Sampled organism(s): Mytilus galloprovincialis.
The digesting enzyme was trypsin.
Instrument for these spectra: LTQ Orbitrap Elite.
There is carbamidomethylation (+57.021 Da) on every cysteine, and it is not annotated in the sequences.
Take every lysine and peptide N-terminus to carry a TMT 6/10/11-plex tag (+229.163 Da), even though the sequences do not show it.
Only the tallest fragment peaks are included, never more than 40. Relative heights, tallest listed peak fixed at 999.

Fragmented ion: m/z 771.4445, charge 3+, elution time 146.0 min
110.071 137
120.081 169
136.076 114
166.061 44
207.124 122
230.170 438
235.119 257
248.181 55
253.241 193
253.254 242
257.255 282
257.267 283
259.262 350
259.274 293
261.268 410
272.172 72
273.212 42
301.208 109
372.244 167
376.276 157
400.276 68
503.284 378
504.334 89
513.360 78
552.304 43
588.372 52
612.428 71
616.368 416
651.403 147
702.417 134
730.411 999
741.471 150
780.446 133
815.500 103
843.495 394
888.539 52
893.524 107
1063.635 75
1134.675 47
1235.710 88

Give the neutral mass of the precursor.
Taking the proton mass 1.00728 off the m/z and then multiplying by 3 gives 2311.312 Da.

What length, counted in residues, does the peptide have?
A total of 17 residues.

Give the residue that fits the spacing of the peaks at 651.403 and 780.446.
The gap amounts to 129.043; the matching residue is glutamate (E) at residue mass 129.043.

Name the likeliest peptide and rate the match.
* AAMLNLPHTAGLIEFQK, firm

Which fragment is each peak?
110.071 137 Imm-H
120.081 169 Imm-F
136.076 114 ?
166.061 44 ?
207.124 122 internal PH-CO
230.170 438 whole tag
235.119 257 internal PH
248.181 55 ?
253.241 193 ?
253.254 242 ?
257.255 282 ?
257.267 283 ?
259.262 350 ?
259.274 293 ?
261.268 410 ?
272.172 72 ?
273.212 42 a1
301.208 109 b1
372.244 167 b2
376.276 157 y1
400.276 68 ?
503.284 378 b3
504.334 89 y2
513.360 78 ?
552.304 43 ?
588.372 52 a4
612.428 71 ?
616.368 416 b4
651.403 147 y3
702.417 134 a5
730.411 999 b5
741.471 150 ?
780.446 133 y4
815.500 103 a6
843.495 394 b6
888.539 52 ?
893.524 107 y5
1063.635 75 y7
1134.675 47 y8
1235.710 88 y9

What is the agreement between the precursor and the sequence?
Since the calculated m/z is 771.4449, the error works out to -0.5 ppm.

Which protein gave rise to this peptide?
Sulfhydryl light chain (MGAL_10B017221, A0A8B6HH01), residues 313 to 329.

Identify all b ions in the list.
b1, b2, b3, b4, b5 and b6.

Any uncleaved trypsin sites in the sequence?
None.